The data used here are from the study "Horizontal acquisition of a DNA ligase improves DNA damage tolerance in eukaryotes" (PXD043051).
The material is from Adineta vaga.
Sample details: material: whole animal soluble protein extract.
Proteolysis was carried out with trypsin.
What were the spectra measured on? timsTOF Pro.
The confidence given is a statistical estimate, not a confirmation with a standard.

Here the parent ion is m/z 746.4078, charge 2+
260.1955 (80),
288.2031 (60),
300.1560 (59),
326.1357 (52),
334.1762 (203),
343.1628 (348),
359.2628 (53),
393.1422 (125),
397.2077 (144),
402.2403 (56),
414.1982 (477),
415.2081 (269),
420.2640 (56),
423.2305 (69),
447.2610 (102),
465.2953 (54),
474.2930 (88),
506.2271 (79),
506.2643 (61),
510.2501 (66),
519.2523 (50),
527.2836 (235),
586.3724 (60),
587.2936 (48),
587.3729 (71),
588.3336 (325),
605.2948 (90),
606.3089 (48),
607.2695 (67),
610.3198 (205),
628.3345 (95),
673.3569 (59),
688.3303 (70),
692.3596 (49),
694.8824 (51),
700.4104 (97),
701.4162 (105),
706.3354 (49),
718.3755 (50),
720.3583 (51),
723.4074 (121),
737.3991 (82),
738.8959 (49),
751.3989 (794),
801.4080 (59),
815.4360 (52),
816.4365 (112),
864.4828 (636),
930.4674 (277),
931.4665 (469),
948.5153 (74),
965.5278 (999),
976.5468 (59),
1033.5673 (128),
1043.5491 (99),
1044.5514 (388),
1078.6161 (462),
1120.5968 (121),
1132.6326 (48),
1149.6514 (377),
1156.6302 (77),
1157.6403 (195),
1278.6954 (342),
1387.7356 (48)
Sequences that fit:
1. NVEALTLYNDVLK | 0.99
Theoretical neutral mass: 1490.7981 Da
Mass error: +2.0 ppm
Observed mass: 1490.801 Da
Assigned peaks:
mz,ion
260.1955,y2
359.2628,y3
474.2930,y4
588.3336,y5
751.3989,y6
864.4828,y7
965.5278,y8
1078.6161,y9
1149.6514,y10
1278.6954,y11
343.1628,b3
414.1982,b4
527.2836,b5
628.3345,b6
1132.6326,y10-NH3
326.1357,b3-NH3
510.2501,b5-NH3
610.3198,b6-H2O
723.4074,b7-H2O
737.3991,precursor-H2O²⁺
300.1560,int VEA
393.1422,int YND
506.2271,int LYND